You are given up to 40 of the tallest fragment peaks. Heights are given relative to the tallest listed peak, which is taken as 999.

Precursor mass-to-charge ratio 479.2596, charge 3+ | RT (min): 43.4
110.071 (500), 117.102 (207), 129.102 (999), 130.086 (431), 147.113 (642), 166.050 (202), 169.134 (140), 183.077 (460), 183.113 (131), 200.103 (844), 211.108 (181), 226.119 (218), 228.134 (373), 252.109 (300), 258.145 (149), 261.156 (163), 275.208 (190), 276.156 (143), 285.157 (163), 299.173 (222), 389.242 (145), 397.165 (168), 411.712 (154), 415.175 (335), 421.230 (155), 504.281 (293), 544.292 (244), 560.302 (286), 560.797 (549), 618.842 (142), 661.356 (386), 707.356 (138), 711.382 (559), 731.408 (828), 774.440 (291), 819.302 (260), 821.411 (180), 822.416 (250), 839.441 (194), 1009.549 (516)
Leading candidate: AQVQGLQGHQLEK [99%]
Backbone bonds with an ion: 8 of 12
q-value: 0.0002
Neutral mass: 1434.757 Da
Residues whose order the peaks leave open: A1-Q2, G5-L6, G8-Q10
Interpreted peaks: Imm-H 110.071 | y(1)-H2O 129.102 | y(1)-NH3 130.086 | y(1) 147.113 | b(2)-NH3 183.077 | b(2) 200.103 | int QV 228.134 | y(2)-H2O 258.145 | y(2) 276.156 | int VQG 285.157 | b(3) 299.173 | y(3) 389.242 | y(7)-NH3^2+ 411.712 | y(10)-H2O^2+ 560.302 | y(10)-NH3^2+ 560.797 | y(11)^2+ 618.842 | y(6) 711.382 | y(7)-NH3 822.416 | y(7) 839.441 | y(9) 1009.549

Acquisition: Taxonomy: Homo sapiens. The sample: material: immortalized podocytes, streptavidin pulldown; treatment: BioID bait Rac1; genotype: nucleotide-free mutant. Protease used: trypsin. Acquisition was done on Orbitrap Fusion.